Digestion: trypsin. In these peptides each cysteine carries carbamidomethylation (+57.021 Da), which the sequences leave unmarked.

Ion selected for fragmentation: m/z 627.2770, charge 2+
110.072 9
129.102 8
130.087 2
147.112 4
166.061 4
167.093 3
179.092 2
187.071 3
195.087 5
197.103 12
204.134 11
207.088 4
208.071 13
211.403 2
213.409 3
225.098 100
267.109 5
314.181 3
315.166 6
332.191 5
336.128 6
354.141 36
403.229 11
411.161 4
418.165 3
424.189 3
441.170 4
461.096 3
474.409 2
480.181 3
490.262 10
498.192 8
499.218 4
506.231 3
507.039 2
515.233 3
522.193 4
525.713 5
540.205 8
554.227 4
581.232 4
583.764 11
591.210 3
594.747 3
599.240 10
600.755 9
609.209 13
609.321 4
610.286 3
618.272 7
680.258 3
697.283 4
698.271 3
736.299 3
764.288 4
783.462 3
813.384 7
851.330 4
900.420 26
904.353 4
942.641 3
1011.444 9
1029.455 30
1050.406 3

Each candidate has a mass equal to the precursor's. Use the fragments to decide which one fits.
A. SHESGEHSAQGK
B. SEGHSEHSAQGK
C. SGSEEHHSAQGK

Option A. Per candidate, the matched b and y ions number 19 for A, 13 for B and 11 for C.

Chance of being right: 0.99
Matched peaks:
147.112,y1
204.134,y2
332.191,y3
403.229,y4
490.262,y5
813.384,y8
900.420,y9
1029.455,y10
515.233,y10++
583.764,y11++
225.098,b2
354.141,b3
441.170,b4
498.192,b5
764.288,b7
851.330,b8
1050.406,b10
525.713,b10++
554.227,b11++
129.102,y1-H2O
130.087,y1-NH3
314.181,y3-H2O
315.166,y3-NH3
609.321,y6-H2O
610.286,y6-NH3
1011.444,y10-H2O
506.231,y10-H2O++
207.088,b2-H2O
336.128,b3-H2O
480.181,b5-H2O
904.353,b9-H2O
197.103,a2
736.299,a7
618.272,precursor-H2O++
187.071,GE internal
267.109,HE internal
411.161,HESG internal
110.072,Imm-H